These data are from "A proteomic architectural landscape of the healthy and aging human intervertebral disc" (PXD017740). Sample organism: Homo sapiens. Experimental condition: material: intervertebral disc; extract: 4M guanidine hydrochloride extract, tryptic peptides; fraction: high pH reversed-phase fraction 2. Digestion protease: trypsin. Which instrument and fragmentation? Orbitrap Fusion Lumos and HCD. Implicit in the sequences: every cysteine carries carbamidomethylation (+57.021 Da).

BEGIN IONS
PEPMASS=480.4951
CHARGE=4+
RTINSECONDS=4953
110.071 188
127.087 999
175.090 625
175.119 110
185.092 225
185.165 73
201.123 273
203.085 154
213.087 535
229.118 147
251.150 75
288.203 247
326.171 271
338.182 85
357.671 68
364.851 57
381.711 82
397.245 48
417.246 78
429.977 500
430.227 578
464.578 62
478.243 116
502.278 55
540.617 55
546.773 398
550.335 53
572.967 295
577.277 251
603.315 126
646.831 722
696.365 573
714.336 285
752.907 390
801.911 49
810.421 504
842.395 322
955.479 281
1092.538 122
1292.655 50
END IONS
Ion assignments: y1 +R at 175.119 | y2 +I at 288.203 | y3 +Q(deam) at 417.246 | y4 +C at 577.277 | y5^2 +H at 357.671 | y6 +Q at 842.395 | y7 +L at 955.479 | y7^2 at 478.243 | y8 +H at 1092.538 | y8^2 at 546.773 | y8^3 at 364.851 | y10 +SL at 1292.655 | y10^2 at 646.831 | y11^2 +V at 696.365 | y11^3 at 464.578 | y12^2 +L at 752.907 | y12^3 at 502.278 | y13^2 +N(deam) at 810.421 | y13^3 at 540.617 | y14^3 +P at 572.967 | y14^4 at 429.977 | b2 +AM at 203.085 | y13-NH3^2 at 801.911 | a2 at 175.090 | PN(deam)-CO internal at 185.092 | SL internal at 201.123 | PN(deam) internal at 213.087 | N(deam)L internal at 229.118 | LH internal at 251.150 | PN(deam)L internal at 326.171 | SLH internal at 338.182 | immonium H at 110.071 | y14^4 isotope at 430.227
Possible peptides: {"AMPN(deam)LVSLHLQHCQ(deam)IR": "98%"}
PTMs: deamidation on N4 and deamidation on Q14
Chemical formula: C82H135N25O24S2
Monoisotopic mass: 1917.9553 Da
Mass error: -2.1 ppm
Intensity explained: 84%
Protein: Chondroadherin (CHAD, O15335)
Organism: Homo sapiens
Neutral mass: 1917.951 Da
Residues whose order the peaks leave open: A1-M2, S7-L8